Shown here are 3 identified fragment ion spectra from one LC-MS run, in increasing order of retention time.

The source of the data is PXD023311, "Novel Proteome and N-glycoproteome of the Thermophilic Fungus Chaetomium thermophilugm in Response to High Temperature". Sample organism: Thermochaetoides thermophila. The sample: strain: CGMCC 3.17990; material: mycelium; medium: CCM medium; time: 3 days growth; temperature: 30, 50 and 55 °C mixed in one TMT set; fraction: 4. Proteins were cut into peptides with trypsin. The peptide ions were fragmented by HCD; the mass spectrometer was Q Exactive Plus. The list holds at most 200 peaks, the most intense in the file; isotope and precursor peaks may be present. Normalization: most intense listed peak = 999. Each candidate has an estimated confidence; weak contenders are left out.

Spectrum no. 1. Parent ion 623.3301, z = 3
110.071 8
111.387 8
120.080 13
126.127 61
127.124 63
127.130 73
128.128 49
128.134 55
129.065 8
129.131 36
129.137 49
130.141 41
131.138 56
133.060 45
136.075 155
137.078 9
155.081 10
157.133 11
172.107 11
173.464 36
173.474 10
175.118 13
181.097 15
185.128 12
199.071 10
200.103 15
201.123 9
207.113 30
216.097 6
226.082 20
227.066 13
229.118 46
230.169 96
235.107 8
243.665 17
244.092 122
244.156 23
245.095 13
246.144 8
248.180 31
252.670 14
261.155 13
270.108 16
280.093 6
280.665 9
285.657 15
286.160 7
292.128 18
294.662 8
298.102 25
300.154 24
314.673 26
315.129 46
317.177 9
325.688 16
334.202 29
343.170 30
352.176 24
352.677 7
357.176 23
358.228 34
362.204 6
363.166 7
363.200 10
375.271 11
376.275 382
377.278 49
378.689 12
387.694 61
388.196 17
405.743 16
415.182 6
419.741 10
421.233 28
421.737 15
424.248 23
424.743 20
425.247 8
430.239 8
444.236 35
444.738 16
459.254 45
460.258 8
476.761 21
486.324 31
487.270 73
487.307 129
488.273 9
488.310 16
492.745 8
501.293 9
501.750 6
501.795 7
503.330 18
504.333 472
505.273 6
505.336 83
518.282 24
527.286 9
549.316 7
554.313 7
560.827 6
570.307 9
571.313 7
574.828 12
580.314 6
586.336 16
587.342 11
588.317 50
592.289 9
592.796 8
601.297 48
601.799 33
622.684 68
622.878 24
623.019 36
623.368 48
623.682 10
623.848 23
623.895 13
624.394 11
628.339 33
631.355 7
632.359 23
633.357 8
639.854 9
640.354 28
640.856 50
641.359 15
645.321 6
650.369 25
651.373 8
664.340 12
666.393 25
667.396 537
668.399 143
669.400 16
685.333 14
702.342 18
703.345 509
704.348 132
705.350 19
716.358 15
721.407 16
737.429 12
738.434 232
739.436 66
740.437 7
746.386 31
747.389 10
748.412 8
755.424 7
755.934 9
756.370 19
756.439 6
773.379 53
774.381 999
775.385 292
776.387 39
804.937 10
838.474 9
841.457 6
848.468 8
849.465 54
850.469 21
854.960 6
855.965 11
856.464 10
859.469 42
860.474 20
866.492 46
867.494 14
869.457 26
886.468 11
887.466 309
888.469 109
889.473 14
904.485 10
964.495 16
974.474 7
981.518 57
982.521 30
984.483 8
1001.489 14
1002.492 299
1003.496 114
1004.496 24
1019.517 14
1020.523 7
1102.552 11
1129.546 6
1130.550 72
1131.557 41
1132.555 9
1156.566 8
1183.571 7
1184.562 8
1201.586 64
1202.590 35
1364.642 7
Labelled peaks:
126.13	reporter ion
127.12	reporter ion
127.13	reporter ion
128.13	reporter ion
128.13	reporter ion
129.13	reporter ion
129.14	reporter ion
130.14	reporter ion
131.14	reporter ion
136.08	imm. Y
137.08	imm. Y isotope
157.13	internal AI-CO
172.11	internal QA-CO
185.13	internal AI
200.10	internal QA
201.12	internal ID-CO
207.11	internal AY-CO
216.10	internal DQ-CO
229.12	internal ID
230.17	tag ion
235.11	internal AY
244.09	internal DQ
244.16	y2-NH3++
245.10	internal DQ isotope
252.67	y2++
292.13	internal YQ
300.15	internal DAI
315.13	internal DQA
325.69	y3-NH3++
334.20	y3++
357.18	internal IDQ
358.23	b1
363.17	internal QAY
376.28	y1
377.28	y1 isotope
415.18	internal DAID
486.32	y2-H2O
487.27	b2
487.31	y2-NH3
488.27	b2 isotope
488.31	y2-NH3 isotope
504.33	y2
505.34	y2 isotope
570.31	b3-H2O
588.32	b3
650.37	y3-NH3
651.37	y3-NH3 isotope
667.40	y3
668.40	y3 isotope
669.40	y3 2nd isotope
685.33	b4-H2O
703.35	b4
704.35	b4 isotope
705.35	b4 2nd isotope
721.41	y4-NH3
738.43	y4
739.44	y4 isotope
740.44	y4 2nd isotope
746.39	a5
747.39	a5 isotope
756.37	b5-H2O
774.38	b5
775.39	b5 isotope
776.39	b5 2nd isotope
849.47	y5-NH3
850.47	y5-NH3 isotope
859.47	a6
860.47	a6 isotope
866.49	y5
867.49	y5 isotope
869.46	b6-H2O
887.47	b6
888.47	b6 isotope
889.47	b6 2nd isotope
964.50	y6-NH3
981.52	y6
982.52	y6 isotope
984.48	b7-H2O
1002.49	b7
1003.50	b7 isotope
1004.50	b7 2nd isotope
1102.55	a8
1130.55	b8
1131.56	b8 isotope
1132.56	b8 2nd isotope
1183.57	b9-H2O
1184.56	b9-NH3
1201.59	b9
1202.59	b9 isotope
1364.64	b10
Match: (tmt)-QETDAIDQAYQK(tmt) [99%]
Calculated monoisotopic mass: 1866.9729 Da
Error: -2.4 ppm
Order taken from the database: none

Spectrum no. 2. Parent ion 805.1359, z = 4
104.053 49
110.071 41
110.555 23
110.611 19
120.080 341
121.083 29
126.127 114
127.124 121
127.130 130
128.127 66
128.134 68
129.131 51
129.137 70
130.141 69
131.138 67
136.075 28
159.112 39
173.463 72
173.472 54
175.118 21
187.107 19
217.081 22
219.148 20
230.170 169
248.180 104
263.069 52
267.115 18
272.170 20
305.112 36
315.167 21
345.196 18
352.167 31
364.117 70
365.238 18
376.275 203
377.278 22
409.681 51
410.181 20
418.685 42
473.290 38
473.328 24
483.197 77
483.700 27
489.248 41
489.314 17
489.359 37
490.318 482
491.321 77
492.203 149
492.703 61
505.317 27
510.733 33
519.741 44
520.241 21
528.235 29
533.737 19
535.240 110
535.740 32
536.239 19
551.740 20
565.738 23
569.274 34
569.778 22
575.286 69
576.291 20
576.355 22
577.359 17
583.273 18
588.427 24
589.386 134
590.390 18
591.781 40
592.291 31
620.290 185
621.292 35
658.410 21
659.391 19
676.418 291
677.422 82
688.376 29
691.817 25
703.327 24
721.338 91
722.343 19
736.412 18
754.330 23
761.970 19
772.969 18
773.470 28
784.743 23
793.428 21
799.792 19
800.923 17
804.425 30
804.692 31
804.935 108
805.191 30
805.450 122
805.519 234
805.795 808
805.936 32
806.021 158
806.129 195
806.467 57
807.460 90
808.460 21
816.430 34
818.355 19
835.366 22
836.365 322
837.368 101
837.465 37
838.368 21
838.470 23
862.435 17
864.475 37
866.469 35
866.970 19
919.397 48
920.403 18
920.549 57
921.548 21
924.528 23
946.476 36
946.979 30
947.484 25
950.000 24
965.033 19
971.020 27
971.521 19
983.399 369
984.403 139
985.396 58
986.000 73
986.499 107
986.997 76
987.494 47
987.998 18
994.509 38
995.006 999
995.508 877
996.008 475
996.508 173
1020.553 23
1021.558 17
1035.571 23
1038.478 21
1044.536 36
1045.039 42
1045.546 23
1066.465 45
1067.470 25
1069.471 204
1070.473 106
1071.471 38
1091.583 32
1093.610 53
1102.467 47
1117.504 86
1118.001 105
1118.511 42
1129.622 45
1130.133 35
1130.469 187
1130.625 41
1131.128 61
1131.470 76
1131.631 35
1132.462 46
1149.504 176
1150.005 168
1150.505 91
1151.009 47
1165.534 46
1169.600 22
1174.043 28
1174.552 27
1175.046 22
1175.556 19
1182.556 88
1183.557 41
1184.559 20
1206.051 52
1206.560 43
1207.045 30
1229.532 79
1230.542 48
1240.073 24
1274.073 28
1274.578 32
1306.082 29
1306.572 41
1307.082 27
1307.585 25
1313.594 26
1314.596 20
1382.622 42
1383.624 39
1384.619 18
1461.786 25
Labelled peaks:
104.05	imm. M
120.08	imm. F
121.08	imm. F isotope
126.13	reporter ion
127.12	reporter ion
127.13	reporter ion
128.13	reporter ion
128.13	reporter ion
129.13	reporter ion
129.14	reporter ion
130.14	reporter ion
131.14	reporter ion
159.11	internal SV-CO
187.11	internal SV
217.08	internal TD
230.17	tag ion
263.07	internal DM(ox)
345.20	b1
364.12	internal TDM(ox)
376.28	y1
377.28	y1 isotope
473.29	y2-NH3
489.25	b3
490.32	y2
491.32	y2 isotope
528.24	internal PC(cam)GGR
589.39	y3
590.39	y3 isotope
592.29	a4
620.29	b4
621.29	b4 isotope
658.41	y4-H2O
659.39	y4-NH3
676.42	y4
677.42	y4 isotope
703.33	b5-H2O
721.34	b5
722.34	b5 isotope
800.92	y12-NH3++
807.46	y5
808.46	y5 isotope
818.36	b6-H2O
836.37	b6
837.37	b6 isotope
838.37	b6 2nd isotope
866.47	y14++
866.97	y14++ isotope
919.40	b7-CH4SO
920.40	b7-CH4SO isotope
920.55	y6
921.55	y6 isotope
946.48	y15++
946.98	y15++ isotope
947.48	y15++ 2nd isotope
983.40	b7
984.40	b7 isotope
986.00	y16-H2O++
986.50	y16-NH3++
987.00	y16-NH3++ isotope
987.49	y16-NH3++ 2nd isotope
988.00	y16-NH3++ 3rd isotope
995.01	y16++
995.51	y16++ isotope
996.01	y16++ 2nd isotope
996.51	y16++ 3rd isotope
1035.57	y7
1044.54	y17++
1045.04	y17++ isotope
1045.55	y17++ 2nd isotope
1066.47	b8-CH4SO
1067.47	b8-CH4SO isotope
1102.47	a8
1130.47	b8
1131.47	b8 isotope
1149.50	b19++
1150.01	b19++ isotope
1150.51	b19++ 2nd isotope
1151.01	b19++ 3rd isotope
1165.53	b9-CH4SO
1206.05	b20++
1206.56	b20++ isotope
1229.53	b9
1230.54	b9 isotope
1306.08	b22-H2O++
1461.79	y11
Match: (tmt)-DSGMTDM(ox)FVPC(cam)GGRPESIDLMSVNK(tmt) [99%]
Calculated monoisotopic mass: 3216.5329 Da
Error: -5.7 ppm
Order taken from the database: S2-G3, G12-R14, P15-I18

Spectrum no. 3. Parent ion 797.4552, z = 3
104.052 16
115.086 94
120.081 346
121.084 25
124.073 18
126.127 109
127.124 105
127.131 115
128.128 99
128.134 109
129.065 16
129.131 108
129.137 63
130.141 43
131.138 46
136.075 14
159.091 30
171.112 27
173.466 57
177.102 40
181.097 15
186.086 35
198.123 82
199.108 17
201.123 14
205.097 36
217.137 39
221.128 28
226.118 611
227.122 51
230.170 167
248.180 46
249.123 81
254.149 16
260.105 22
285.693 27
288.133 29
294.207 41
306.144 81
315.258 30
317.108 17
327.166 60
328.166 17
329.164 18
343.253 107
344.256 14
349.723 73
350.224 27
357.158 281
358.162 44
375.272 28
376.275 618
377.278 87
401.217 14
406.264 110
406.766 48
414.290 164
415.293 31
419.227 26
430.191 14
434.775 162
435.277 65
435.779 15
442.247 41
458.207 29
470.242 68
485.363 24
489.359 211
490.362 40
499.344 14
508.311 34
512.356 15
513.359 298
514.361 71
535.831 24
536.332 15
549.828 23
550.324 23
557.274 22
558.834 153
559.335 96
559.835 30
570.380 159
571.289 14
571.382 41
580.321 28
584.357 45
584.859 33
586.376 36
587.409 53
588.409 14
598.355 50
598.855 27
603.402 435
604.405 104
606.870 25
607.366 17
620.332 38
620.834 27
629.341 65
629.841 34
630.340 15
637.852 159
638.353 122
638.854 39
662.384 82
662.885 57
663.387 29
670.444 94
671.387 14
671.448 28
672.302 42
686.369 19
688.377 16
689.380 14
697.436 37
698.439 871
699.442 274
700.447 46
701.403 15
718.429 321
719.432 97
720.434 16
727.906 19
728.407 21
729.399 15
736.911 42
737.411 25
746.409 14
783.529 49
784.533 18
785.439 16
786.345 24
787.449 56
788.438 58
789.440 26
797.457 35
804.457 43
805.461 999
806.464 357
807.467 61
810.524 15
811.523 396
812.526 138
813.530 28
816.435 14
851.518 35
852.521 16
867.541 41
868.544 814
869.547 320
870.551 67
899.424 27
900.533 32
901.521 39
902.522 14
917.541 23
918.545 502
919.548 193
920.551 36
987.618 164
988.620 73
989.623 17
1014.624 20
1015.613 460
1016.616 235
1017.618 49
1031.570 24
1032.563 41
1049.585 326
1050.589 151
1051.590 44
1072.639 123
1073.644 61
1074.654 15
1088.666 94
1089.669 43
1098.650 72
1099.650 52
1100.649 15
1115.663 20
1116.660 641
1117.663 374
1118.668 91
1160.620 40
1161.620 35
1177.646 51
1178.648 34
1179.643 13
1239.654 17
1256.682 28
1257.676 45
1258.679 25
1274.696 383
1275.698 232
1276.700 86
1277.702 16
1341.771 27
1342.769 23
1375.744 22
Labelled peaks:
104.05	imm. M
120.08	imm. F
121.08	imm. F isotope
126.13	reporter ion
127.12	reporter ion
127.13	reporter ion
128.13	reporter ion
128.13	reporter ion
129.13	reporter ion
129.14	reporter ion
130.14	reporter ion
131.14	reporter ion
171.11	internal AV
177.10	internal GF-CO
181.10	internal TP-H2O
186.09	internal GQ
198.12	internal PQ-CO
199.11	internal TP
201.12	internal LS
205.10	internal GF
221.13	internal FT-CO
226.12	internal PQ
227.12	internal PQ isotope
230.17	tag ion
249.12	internal FT
260.11	internal QM
288.13	internal GFT-H2O
306.14	internal GFT
315.26	a1
317.11	internal SDN
327.17	internal TPQ
328.17	internal TPQ isotope
343.25	b1
344.26	b1 isotope
357.16	internal PQM
358.16	internal PQM isotope
376.28	y1
377.28	y1 isotope
414.29	b2
415.29	b2 isotope
419.23	internal LGFT
430.19	internal LSDN
458.21	internal TPQM
470.24	internal PQML
485.36	a3
489.36	y2
490.36	y2 isotope
513.36	b3
514.36	b3 isotope
557.27	internal PQMLS
570.38	b4
571.38	b4 isotope
580.32	y8-H2O++
586.38	y3-NH3
603.40	y3
604.41	y3 isotope
629.34	y9-NH3++
629.84	y9-NH3++ isotope
630.34	y9-NH3++ 2nd isotope
637.85	y9++
638.35	y9++ isotope
638.85	y9++ 2nd isotope
670.44	a5
671.45	a5 isotope
672.30	internal PQMLSD
688.38	y10++
698.44	b5
699.44	b5 isotope
700.45	b5 2nd isotope
701.40	y4-NH3
718.43	y4
719.43	y4 isotope
720.43	y4 2nd isotope
783.53	a6
784.53	a6 isotope
787.45	y5-H2O
788.44	y5-NH3
789.44	y5-NH3 isotope
797.46	precursor+++
805.46	y5
806.46	y5 isotope
807.47	y5 2nd isotope
811.52	b6
812.53	b6 isotope
813.53	b6 2nd isotope
851.52	b7-NH3
852.52	b7-NH3 isotope
868.54	b7
869.55	b7 isotope
870.55	b7 2nd isotope
900.53	y6-H2O
901.52	y6-NH3
902.52	y6-NH3 isotope
918.55	y6
919.55	y6 isotope
920.55	y6 2nd isotope
987.62	a8
988.62	a8 isotope
989.62	a8 2nd isotope
1015.61	b8
1016.62	b8 isotope
1017.62	b8 2nd isotope
1031.57	y7-H2O
1032.56	y7-NH3
1049.59	y7
1050.59	y7 isotope
1051.59	y7 2nd isotope
1088.67	a9
1089.67	a9 isotope
1098.65	b9-H2O
1099.65	b9-H2O isotope
1100.65	b9-H2O 2nd isotope
1116.66	b9
1117.66	b9 isotope
1118.67	b9 2nd isotope
1160.62	y8-NH3
1161.62	y8-NH3 isotope
1177.65	y8
1178.65	y8 isotope
1179.64	y8 2nd isotope
1256.68	y9-H2O
1257.68	y9-NH3
1258.68	y9-NH3 isotope
1274.70	y9
1275.70	y9 isotope
1276.70	y9 2nd isotope
1277.70	y9 3rd isotope
1341.77	b11
1342.77	b11 isotope
1375.74	y10
Match: (tmt)-IAVGQLGFTPQMLSDNIK(tmt) [99%]
Calculated monoisotopic mass: 2389.3445 Da
Error: -0.3 ppm
Order taken from the database: none